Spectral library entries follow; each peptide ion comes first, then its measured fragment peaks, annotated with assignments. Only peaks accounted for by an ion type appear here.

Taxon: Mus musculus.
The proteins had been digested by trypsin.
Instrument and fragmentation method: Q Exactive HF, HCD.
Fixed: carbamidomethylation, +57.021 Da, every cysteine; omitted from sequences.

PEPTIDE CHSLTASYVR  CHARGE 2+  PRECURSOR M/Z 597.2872
136.075 (9) "imm Y"
175.118 (79) "y1"
270.101 (10) "a2"
298.095 (100) "b2"
385.127 (20) "b3"
440.237 (44) "y8-NH3++"
517.269 (7) "y9++"
588.287 (9) "p-H2O++"
595.314 (8) "y5"
696.365 (23) "y6"
809.441 (33) "y7"
878.454 (11) "y8-H2O"
896.479 (86) "y8"
Conf.: 99%

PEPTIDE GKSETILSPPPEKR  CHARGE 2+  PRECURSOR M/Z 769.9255
175.120 (29) "y1"
303.210 (15) "y2"
723.406 (100) "y6"
810.448 (79) "y7"
923.537 (65) "y8"
1036.611 (18) "y9"
1137.670 (24) "y10"
Conf.: 95%

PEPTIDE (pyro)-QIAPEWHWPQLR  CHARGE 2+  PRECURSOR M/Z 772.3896
159.091 (47) "imm W"
175.118 (48) "y1"
197.128 (65) "a2"
225.122 (20) "b2"
413.178 (18) "internal PEW"
513.313 (100) "y4"
522.251 (24) "b5"
624.813 (20) "y9++"
699.392 (69) "y5"
836.446 (56) "y6"
845.387 (20) "b7"
1022.524 (19) "y7"
1248.624 (20) "y9"
1301.632 (30) "y10-H2O"
Conf.: 99%